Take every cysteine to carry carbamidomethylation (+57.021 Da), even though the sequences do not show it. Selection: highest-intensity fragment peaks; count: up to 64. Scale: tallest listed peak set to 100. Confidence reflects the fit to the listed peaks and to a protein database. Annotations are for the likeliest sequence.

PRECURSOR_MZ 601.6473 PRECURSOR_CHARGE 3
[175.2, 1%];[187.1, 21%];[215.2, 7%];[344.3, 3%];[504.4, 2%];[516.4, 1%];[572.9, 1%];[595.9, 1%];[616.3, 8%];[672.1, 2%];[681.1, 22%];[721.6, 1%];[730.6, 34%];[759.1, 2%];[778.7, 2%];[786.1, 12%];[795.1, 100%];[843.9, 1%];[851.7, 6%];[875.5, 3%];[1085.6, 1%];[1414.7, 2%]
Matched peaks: y(1) = 175.2, y(4) = 504.4, y(8) = 875.5, y(12)^2 = 681.1, y(13)^2 = 730.6, y(14)^2 = 795.1, y(15)^2 = 851.7, b(2) = 215.2, b(3) = 344.3, y(12)-H2O^2 = 672.1, y(14)-H2O^2 = 786.1, a(2) = 187.1, y(11)^2 or y(5)-NH3 = 616.3
Assignment: TLEVESLRGANESLER
Confidence: 0.99
Could also be: nothing close
Mods: none | Calculated monoisotopic mass: 1801.9170 Da | Mass error: +1.7 ppm | Matched intensity: 94% | Cleavages seen: 7 of 15 | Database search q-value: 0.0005 | Protein: Alpha-internexin (INA, A0A6J0TDK1) | Order taken from the database: E5-R8, G9-E12, S13-E15

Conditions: Sample source (organism): Pogona vitticeps. The proteins had been digested by trypsin. Acquisition was done on Orbitrap Fusion Lumos. MS2 resolution: low (0.5 m/z tolerance).